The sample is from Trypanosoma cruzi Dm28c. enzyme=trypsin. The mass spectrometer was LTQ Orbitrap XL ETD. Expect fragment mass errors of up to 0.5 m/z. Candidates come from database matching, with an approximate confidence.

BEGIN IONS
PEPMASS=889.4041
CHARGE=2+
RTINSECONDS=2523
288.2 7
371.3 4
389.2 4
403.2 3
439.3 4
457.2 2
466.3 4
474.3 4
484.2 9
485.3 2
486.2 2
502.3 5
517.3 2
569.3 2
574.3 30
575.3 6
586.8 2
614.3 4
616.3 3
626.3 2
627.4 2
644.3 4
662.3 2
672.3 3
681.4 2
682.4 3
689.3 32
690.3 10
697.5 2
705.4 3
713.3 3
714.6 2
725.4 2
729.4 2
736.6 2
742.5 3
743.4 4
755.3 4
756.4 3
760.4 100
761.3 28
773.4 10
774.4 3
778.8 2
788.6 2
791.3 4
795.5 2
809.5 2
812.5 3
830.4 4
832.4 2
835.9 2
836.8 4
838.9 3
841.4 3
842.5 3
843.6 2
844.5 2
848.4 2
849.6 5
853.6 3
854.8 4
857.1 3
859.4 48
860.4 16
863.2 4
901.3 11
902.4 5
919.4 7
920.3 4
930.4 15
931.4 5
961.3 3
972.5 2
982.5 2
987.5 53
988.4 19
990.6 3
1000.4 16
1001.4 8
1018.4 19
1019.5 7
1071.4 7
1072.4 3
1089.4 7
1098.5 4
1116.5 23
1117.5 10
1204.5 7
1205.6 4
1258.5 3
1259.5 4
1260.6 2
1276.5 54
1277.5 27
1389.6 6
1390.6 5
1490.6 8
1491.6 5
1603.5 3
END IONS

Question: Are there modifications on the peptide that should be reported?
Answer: Yes, this peptide carries carbamidomethylation on C6.

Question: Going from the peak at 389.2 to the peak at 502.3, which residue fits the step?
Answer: Taking the difference yields 113.1, in agreement with leucine or isoleucine (L/I), residue mass 113.1.

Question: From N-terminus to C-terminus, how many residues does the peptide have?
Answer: It has 17 residues.

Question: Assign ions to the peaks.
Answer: y3 (403.2), y4 (517.3), y5 (574.3), y6 (689.3), y7 (760.4), y8 (859.4), y9 (930.4), y10 (987.5), y11 (1116.5), y12 (1276.5), y13 (1389.6), y16++ (838.9), b4 (389.2), b5 (502.3), b6 (662.3), b7 (791.3), b8 (848.4), b9 (919.4), b10 (1018.4), b11 (1089.4), b12 (1204.5), b15 (1490.6), y6-NH3 (672.3), y7-NH3 (743.4), y8-H2O (841.4), y11-H2O (1098.5), y12-H2O (1258.5), y12-NH3 (1259.5), b5-H2O (484.2), b6-H2O (644.3), b7-H2O (773.4), b9-H2O (901.3), b10-H2O (1000.4), b11-H2O (1071.4), b5-H2O iso1 (485.3), y5 iso1 (575.3), y6 iso1 (690.3), y7 iso1 (761.3), b7-H2O iso1 (774.4), y8 iso1 (860.4), b9-H2O iso1 (902.4), b9 iso1 (920.3), y9 iso1 (931.4), y10 iso1 (988.4), b10-H2O iso1 (1001.4), b10 iso1 (1019.5), b11-H2O iso1 (1072.4), y11 iso1 (1117.5), b12 iso1 (1205.6), y12-NH3 iso1 (1260.6), y12 iso1 (1277.5), y13 iso1 (1390.6), b15 iso1 (1491.6)

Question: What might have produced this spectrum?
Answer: TGETIC[Carbamidomethyl]EGAVADGNDLR
Probability correct: 99%

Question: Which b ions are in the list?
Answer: b4, b5, b6, b7, b8, b9, b10, b11, b12 and b15.

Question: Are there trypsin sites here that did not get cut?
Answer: None present.

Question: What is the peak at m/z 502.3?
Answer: Ion: b5. m/z: 502.3. Corresponds to the first 5 residues (TGETI), charge 1+.

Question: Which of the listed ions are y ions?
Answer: y3, y4, y5, y6, y7, y8, y9, y10, y11, y12, y13 and y16.